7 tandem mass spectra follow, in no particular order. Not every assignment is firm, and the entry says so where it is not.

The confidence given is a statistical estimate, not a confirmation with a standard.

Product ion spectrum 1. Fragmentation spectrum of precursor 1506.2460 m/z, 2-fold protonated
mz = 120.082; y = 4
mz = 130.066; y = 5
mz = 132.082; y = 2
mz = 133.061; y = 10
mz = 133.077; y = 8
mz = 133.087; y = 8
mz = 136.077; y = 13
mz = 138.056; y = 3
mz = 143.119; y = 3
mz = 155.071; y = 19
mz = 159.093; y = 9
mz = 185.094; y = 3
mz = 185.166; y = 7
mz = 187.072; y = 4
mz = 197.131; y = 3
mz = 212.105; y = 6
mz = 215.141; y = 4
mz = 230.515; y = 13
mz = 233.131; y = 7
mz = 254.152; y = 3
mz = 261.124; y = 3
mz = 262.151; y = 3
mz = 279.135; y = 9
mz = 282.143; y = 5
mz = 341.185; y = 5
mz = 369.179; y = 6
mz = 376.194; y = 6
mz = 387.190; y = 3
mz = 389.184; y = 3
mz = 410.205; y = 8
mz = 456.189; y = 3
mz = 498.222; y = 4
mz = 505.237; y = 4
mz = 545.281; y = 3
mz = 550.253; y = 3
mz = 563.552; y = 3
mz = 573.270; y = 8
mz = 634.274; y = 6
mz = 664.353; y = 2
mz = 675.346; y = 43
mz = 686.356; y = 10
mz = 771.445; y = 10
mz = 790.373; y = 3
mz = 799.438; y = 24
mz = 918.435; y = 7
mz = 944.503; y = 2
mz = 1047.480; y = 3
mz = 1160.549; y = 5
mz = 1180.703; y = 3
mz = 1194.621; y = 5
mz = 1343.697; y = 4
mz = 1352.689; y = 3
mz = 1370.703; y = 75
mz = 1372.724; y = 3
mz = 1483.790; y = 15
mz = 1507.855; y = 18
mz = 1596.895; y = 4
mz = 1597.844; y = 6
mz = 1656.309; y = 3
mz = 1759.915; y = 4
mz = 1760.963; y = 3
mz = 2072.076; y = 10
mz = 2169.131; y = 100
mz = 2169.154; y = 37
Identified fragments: y2 +SR = 262.15 | y3 +N = 376.19 | y4 +E = 505.24 | y6 +GI = 675.35 | y7 +D = 790.37 | y8 +Q = 918.44 | y9 +E = 1047.48 | y10 +L = 1160.55 | y12 +PI = 1370.70 | y13 +L = 1483.79 | y14 +L = 1596.90 | y15 +Y = 1759.92 | y16++ +Q = 944.50 | y18 +PS = 2072.08 | y19 +P = 2169.13 | b4 = 387.19 | y12-H2O = 1352.69 | b4-H2O = 369.18 | b5-H2O = 498.22 | int. PS = 185.09 | int. YP-CO = 233.13 | int. YP = 261.12 | int. PPSQ = 410.21 | int. PPSQY = 573.27 | int. PPSQYL = 686.36 | Imm-Y = 136.08
ID: ESGLEYYPPSQYLLPILEQDGIENSR via the M+1 peak
Match confidence: very strong, 99%
Theoretical neutral mass: 3009.4607 Da
Intensity explained: 57%
Protein match: E3 ubiquitin-protein ligase LRSAM1 (LRSAM1, Q6UWE0)
Position in protein: 207-232
Precursor neutral mass: 3010.477 Da (M+1 peak)

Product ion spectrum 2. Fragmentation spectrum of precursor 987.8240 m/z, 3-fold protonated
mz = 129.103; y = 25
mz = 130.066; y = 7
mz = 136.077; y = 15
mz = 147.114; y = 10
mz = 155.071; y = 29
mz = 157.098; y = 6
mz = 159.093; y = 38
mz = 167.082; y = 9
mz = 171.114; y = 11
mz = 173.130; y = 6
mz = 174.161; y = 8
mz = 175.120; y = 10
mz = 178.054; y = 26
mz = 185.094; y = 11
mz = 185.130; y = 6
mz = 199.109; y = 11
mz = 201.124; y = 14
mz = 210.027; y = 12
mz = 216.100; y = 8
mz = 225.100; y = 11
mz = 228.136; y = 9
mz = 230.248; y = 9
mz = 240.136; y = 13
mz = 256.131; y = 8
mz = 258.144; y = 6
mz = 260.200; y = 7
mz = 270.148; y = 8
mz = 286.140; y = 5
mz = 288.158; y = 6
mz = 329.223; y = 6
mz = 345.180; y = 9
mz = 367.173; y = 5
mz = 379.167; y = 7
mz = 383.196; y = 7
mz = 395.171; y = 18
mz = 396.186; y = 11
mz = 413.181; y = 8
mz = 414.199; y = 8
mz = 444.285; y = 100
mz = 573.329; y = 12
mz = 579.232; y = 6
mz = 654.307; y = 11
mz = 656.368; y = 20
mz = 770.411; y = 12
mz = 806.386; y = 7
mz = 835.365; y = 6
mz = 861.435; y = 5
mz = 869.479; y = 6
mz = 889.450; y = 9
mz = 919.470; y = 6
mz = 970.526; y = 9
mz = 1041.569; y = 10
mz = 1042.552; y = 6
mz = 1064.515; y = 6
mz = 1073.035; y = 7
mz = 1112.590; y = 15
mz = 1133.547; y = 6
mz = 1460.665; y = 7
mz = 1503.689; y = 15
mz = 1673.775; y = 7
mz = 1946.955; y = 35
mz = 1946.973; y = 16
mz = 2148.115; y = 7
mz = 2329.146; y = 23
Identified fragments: y1 +K = 147.11 | y2 +L = 260.20 | y4 +PS = 444.29 | y6 +PD = 656.37 | y7 +N = 770.41 | y8 +V = 869.48 | y9 +T = 970.53 | y10 +A = 1041.57 | y11 +A = 1112.59 | y18 = 1946.96 | y20++ +PT = 1073.04 | y22 +PS = 2329.15 | b3 +GSL = 258.14 | b4 +S = 345.18 | y1-H2O = 129.10 | y3-H2O = 329.22 | y20-NH3++ = 1064.52 | b3-H2O = 240.14 | b5-H2O = 414.20 | int. SLS-H2O = 270.15 | int. TPS = 286.14 | int. SLS = 288.16 | int. TPSP = 383.20
ID: GSLSSVTPSPTPENEDLHAATVNPDPSLK via the M+1 peak
Match confidence: very strong, 99%
Theoretical neutral mass: 2959.4411 Da
Intensity explained: 45%
Protein match: Isoform 2 of Amyloid beta precursor protein binding family B member 2 (APBB2, Q92870-2)
Position in protein: 333-361
Precursor neutral mass: 2960.450 Da (M+1 peak)

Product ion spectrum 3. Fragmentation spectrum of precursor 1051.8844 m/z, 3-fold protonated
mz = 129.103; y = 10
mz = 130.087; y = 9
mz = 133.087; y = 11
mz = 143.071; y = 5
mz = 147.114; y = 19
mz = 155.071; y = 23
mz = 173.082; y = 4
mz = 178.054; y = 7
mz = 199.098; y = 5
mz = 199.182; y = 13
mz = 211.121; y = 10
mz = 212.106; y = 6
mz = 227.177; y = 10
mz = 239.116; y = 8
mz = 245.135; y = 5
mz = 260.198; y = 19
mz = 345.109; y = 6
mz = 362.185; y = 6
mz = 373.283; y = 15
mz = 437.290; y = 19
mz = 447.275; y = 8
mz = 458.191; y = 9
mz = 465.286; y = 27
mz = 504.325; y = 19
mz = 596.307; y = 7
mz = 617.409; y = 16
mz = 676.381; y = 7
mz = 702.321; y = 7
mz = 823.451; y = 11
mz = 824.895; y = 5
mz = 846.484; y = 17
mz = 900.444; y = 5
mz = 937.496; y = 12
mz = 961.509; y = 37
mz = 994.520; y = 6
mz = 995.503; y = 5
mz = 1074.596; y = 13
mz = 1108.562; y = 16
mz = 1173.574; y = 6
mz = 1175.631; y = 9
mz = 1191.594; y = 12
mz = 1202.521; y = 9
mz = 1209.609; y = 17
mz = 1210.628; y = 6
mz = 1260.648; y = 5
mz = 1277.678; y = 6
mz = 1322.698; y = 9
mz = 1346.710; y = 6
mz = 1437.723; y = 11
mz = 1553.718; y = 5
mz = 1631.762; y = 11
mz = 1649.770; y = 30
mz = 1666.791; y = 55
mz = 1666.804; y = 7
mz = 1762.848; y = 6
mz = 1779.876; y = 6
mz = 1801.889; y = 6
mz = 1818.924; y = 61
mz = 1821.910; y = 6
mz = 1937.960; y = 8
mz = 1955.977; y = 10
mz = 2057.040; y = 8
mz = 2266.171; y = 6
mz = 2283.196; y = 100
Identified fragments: b2 +II = 227.18 | b4 +TH = 465.29 | b6 +PN = 676.38 | b7 +F = 823.45 | b8 +N = 937.50 | b9 +G = 994.52 | b10 +N = 1108.56 | b11 +T = 1209.61 | b12 +L = 1322.70 | b13 +D = 1437.72 | b15 +ND = 1666.79 | b16 +I = 1779.88 | b4-H2O = 447.28 | b11-H2O = 1191.59 | b11-H2O++ = 596.31 | b15-NH3 = 1649.77 | b15-H2O++ = 824.90 | b16-NH3 = 1762.85 | a2 = 199.18 | a4 = 437.29 | int. DND = 345.11 | int. LDND = 458.19
ID: IITHPNFNGNTLDNDIMLIKLSSPATLNS
Match confidence: strong, 90%
Theoretical neutral mass: 3152.6176 Da
Intensity explained: 35%
Protein match: Trypsin (P00761)
Position in protein: 78-106
Precursor neutral mass: 3152.631 Da

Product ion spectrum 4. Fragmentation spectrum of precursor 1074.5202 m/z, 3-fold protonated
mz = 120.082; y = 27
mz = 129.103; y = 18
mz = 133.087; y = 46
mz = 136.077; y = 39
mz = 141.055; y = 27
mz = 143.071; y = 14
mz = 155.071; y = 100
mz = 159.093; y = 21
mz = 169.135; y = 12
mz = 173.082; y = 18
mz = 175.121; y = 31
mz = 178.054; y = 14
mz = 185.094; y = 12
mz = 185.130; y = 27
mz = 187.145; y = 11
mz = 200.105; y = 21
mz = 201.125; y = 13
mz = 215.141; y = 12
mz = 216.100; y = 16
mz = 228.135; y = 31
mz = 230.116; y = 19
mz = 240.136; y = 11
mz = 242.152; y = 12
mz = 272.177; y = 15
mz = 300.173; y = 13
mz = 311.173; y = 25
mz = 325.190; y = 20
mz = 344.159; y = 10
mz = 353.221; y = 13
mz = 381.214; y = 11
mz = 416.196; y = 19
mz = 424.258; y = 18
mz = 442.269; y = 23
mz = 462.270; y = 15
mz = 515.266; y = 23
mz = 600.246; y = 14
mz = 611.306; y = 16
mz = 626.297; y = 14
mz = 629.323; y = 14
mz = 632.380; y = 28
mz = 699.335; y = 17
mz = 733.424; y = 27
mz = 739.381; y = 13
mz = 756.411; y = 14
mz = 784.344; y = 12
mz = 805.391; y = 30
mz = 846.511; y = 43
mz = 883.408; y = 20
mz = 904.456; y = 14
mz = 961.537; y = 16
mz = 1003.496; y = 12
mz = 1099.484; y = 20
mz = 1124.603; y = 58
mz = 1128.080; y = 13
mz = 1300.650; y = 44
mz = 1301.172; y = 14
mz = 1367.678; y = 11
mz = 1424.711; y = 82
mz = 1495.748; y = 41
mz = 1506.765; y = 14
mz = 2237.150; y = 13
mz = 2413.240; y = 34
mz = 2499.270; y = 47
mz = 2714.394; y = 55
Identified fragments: y1 +R = 175.12 | y4 +STV = 462.27 | y6 +GL = 632.38 | y7 +T = 733.42 | y8 +L = 846.51 | y9 +D = 961.54 | y10 +Y = 1124.60 | y12 +NE = 1367.68 | y13 +G = 1424.71 | y14 +A = 1495.75 | b2 +AL = 185.13 | b4 +AC(cam) = 416.20 | b5 +V = 515.27 | y14-H2O++ = 739.38 | int. LAG = 242.15 | int. VPSP = 381.21 | int. PVDC(cam)Q = 600.25 | Imm-Y = 136.08
ID: ALAC(cam)VPSPVDC(cam)QVTDLAGNEYDLTGLSTVR
Match confidence: strong, 90%
Theoretical neutral mass: 3220.5380 Da
Intensity explained: 34%
Protein match: Cation-independent mannose-6-phosphate receptor (IGF2R, P11717)
Position in protein: 1074-1103
Precursor neutral mass: 3220.539 Da

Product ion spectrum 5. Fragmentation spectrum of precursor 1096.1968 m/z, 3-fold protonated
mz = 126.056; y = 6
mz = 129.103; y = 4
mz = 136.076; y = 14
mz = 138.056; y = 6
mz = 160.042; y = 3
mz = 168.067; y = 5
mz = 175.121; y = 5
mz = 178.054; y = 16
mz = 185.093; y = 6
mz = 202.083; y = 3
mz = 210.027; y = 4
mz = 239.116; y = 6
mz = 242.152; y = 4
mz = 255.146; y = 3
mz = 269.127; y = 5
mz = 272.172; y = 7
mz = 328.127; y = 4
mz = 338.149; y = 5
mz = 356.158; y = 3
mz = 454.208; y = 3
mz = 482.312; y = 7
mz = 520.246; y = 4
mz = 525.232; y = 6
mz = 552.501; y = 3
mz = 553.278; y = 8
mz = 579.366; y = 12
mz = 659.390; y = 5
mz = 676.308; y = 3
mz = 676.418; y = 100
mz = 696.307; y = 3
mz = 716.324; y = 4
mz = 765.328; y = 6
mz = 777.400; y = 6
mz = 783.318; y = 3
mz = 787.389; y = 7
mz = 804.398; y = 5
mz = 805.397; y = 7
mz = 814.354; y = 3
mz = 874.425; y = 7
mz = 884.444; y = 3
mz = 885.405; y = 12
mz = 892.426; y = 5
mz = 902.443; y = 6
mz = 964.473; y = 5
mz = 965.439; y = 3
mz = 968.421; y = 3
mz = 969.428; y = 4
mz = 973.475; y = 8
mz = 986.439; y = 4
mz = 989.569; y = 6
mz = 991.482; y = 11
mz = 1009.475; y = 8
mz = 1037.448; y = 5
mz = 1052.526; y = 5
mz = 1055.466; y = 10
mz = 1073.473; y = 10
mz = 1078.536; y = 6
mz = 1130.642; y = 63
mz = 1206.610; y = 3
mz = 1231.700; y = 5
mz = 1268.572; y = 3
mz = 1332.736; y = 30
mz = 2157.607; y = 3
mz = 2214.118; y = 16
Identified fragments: y1 +R = 175.12 | y2 +P = 272.17 | y4 +PL = 482.31 | y5 +P = 579.37 | y6 +P = 676.42 | y11 = 1130.64 | y12 +T = 1231.70 | y13 +T = 1332.74 | y23 = 2214.12 | b2 +TH = 239.12 | b4 +TN = 454.21 | b5 +V = 553.28 | b7 +M(ox)N = 814.35 | b8 +A = 885.41 | b9 +T = 986.44 | b10 +S = 1073.47 | y2-NH3 = 255.15 | y6-NH3 = 659.39 | b9-H2O = 968.42 | b9-NH3 = 969.43 | b10-CH4SO = 1009.48 | b10-H2O = 1055.47 | int. SP = 185.09 | int. NS = 202.08 | int. PGN = 269.13 | int. PGNS = 356.16 | int. PPAGSN(deam) = 525.23
ID: THTNVM(ox)NATSPPAGSN(deam)GNSVTTPGNSVPPPLPR
Match confidence: moderate, 70%
Next best: THTNVM(ox)NATSPPAGSNGN(deam)SVTTPGNSVPPPLPR (very weak, 15%); THTNVM(ox)NATSPPAGSNGNSVTTPGNSVPPPLPR via the M+1 peak (very weak, 5%)
The extra dalton could be deamidation or an isotope peak.
Protein match: WD repeat-containing protein 20 (WDR20, Q8TBZ3)
Position in protein: 399-431
Precursor neutral mass: 3285.569 Da

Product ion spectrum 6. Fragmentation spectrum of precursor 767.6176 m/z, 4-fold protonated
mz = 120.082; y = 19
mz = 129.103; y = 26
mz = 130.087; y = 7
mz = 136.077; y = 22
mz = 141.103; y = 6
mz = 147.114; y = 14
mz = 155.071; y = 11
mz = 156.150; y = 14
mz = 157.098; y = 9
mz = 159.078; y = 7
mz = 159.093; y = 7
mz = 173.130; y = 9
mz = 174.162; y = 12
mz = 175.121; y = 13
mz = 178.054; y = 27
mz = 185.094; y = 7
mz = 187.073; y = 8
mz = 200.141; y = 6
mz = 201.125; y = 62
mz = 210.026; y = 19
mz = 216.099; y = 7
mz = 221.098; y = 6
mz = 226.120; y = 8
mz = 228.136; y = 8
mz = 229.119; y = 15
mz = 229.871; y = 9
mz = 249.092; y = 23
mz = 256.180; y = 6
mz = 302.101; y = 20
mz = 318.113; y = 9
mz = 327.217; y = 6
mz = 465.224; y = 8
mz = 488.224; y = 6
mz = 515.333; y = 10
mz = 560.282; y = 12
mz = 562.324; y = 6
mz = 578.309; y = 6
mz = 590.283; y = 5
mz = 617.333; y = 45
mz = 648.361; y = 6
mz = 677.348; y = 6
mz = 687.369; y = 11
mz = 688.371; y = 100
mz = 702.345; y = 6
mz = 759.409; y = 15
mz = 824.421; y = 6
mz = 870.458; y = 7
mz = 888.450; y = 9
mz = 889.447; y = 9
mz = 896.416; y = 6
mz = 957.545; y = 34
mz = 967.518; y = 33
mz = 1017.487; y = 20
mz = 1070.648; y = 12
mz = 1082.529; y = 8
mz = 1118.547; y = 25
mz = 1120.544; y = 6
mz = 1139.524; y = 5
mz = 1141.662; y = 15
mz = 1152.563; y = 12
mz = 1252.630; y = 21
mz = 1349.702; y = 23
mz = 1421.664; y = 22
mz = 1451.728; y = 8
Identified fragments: y1 +K = 147.11 | y8 = 870.46 | y9 +P = 967.52 | y11++ +ST = 578.31 | y12 +P = 1252.63 | y13 +P = 1349.70 | b2 +M(ox)T = 249.09 | y1-H2O = 129.10 | y1-NH3 = 130.09 | y28-H2O++ = 1451.73 | b2-CH4SO = 185.09 | b3-H2O = 318.11 | b5-H2O = 488.22 | a2 = 221.10 | Imm-F = 120.08
ID: M(ox)TSIGPAESHPHTPQMPPSTPSSSFLTTK
Match confidence: strong, 90%
Theoretical neutral mass: 3066.4427 Da
Intensity explained: 23%
Protein match: Gamma-interferon-inducible protein 16 (IFI16, Q16666)
Position in protein: 472-500
Precursor neutral mass: 3066.441 Da

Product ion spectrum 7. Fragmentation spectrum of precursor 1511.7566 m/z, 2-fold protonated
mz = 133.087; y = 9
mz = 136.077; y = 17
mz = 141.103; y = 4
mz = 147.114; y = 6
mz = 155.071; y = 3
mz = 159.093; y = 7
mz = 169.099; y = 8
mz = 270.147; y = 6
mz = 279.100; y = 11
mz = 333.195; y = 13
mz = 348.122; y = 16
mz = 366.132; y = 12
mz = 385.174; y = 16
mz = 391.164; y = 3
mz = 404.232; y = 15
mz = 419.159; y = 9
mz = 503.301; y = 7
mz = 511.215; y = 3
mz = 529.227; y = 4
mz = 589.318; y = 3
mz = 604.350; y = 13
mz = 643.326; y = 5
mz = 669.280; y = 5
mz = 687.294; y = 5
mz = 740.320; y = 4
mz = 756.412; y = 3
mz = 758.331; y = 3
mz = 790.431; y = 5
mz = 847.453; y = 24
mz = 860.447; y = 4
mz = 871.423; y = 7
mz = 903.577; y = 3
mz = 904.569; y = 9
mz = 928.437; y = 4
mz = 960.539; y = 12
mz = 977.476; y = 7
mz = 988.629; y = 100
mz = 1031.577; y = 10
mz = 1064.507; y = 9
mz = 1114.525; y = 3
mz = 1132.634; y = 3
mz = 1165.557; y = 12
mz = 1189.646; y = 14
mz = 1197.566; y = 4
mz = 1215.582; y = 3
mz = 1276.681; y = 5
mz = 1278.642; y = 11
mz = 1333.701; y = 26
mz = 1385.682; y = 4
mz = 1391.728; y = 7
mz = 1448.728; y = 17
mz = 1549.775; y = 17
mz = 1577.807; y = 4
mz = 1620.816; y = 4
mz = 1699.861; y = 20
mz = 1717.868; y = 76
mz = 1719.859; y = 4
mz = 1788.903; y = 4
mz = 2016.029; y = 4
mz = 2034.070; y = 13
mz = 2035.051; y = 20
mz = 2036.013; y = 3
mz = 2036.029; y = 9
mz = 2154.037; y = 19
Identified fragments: y1 +K = 147.11 | y2 +W = 333.20 | y3 +A = 404.23 | y5 +AN = 589.32 | y9 = 977.48 | y10 +S = 1064.51 | y11 +T = 1165.56 | y12 +L = 1278.64 | y13 +L = 1391.73 | y14 +W = 1577.81 | y16-H2O = 1788.90 | y18-H2O = 2016.03 | Imm-Y = 136.08 | Imm-W = 159.09
ID: GQYVGGAEARINTQWLLTSGTTEANAWK
Match confidence: strong, 90%
Theoretical neutral mass: 3021.4944 Da
Intensity explained: 17%
Protein match: Streptavidin (P22629)
Position in protein: 118-145
Precursor neutral mass: 3021.499 Da

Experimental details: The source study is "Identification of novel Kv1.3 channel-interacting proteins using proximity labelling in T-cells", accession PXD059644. organism=Homo sapiens. The digesting enzyme was trypsin. Run on Q Exactive. Fragment m/z values are singly charged equivalents where a charge could be assigned, and as recorded otherwise.